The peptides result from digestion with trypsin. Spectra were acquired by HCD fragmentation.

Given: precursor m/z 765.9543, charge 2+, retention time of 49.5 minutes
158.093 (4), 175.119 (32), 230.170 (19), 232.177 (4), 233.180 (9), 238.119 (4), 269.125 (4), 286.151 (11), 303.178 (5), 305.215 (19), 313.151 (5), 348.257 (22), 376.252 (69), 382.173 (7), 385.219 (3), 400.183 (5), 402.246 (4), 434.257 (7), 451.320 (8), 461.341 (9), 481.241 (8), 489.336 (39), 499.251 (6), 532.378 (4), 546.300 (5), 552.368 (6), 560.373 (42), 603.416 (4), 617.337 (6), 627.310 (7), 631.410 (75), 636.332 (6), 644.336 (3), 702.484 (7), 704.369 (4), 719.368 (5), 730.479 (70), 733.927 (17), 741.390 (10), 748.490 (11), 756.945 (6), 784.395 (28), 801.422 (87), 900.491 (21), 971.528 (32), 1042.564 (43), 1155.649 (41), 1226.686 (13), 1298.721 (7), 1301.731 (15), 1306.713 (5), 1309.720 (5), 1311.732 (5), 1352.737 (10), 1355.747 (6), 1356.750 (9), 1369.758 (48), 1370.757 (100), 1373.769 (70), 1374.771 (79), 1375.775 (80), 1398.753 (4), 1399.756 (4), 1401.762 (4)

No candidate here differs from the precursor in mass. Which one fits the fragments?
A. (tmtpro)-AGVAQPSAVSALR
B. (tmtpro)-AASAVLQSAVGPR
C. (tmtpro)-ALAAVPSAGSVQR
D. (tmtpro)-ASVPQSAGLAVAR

It's C: (tmtpro)-ALAAVPSAGSVQR.

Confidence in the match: secure, 99%
Fragment matches:
y8: 801.422
b4: 631.410
b5: 730.479
b1: 376.252
y11: 1042.564
b3: 560.373
y12: 1155.649
b2: 489.336
y1: 175.119
y10: 971.528
y8-NH3: 784.395
a1: 348.257
y9: 900.491
intact tag: 305.215
y2-NH3: 286.151
a2: 461.341
a5: 702.484
y6: 617.337
precursor-H2O^2: 756.945
PSAGSV internal: 499.251
PSAG internal: 313.151
y2: 303.178
y5: 546.300
PSAGS internal: 400.183
a4: 603.416
y1-NH3: 158.093
y3: 402.246
y7: 704.369
a3: 532.378
y3-NH3: 385.219